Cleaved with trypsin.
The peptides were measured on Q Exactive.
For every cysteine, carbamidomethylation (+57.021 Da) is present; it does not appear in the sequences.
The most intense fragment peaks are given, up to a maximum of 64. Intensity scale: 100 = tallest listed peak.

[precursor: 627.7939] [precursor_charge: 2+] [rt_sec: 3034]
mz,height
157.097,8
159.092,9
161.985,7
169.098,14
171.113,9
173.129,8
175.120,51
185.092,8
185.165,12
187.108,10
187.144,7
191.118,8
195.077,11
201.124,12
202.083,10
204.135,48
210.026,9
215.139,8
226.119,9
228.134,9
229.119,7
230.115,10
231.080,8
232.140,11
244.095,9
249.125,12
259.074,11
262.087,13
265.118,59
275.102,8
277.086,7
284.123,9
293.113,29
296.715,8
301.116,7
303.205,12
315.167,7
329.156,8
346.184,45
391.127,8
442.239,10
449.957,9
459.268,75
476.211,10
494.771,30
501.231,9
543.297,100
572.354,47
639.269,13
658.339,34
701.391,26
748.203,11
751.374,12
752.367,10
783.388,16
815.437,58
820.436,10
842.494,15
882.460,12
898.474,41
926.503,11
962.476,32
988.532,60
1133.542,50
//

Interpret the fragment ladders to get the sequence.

A neutral mass of 1253.573 Da follows from the precursor at m/z 627.7939 with charge 2+.

The y-ion series, read from the C-terminus, with a start of 19.018 (water plus a proton):
y1 175.120: +156.102 = R
y2 232.140: +57.020 = G
y3 346.184: +114.044 = N
y4 459.268: +113.084 = L/I
y5 572.354: +113.086 = L/I
y6 701.391: +129.037 = E
y7 815.437: +114.046 = N
y8 962.476: +147.039 = M(+15.99)
MH+ exceeds the last y ion by 292.10, corresponding to a gap (could be E + Y, in either order)

So far the sequence reads [gap 292.10]M(ox)NELLNGR, with masses in place of the unread parts. Read L as L or I.

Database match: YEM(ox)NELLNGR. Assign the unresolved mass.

YE weighs 292.106, for the gap of 292.10.
The whole peptide comes to 1253.571 Da, against 1253.573 measured.

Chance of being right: 99%
Annotated peaks: {"y1": 175.120, "y2": 232.140, "a2": 265.118, "b2-18": 275.102, "b2": 293.113, "y3-17": 329.156, "y3": 346.184, "internal EM(ox)N": 391.127, "y4-17": 442.239, "y4": 459.268, "y5": 572.354, "y6": 701.391, "y7": 815.437, "y8-64": 898.474, "y8": 962.476}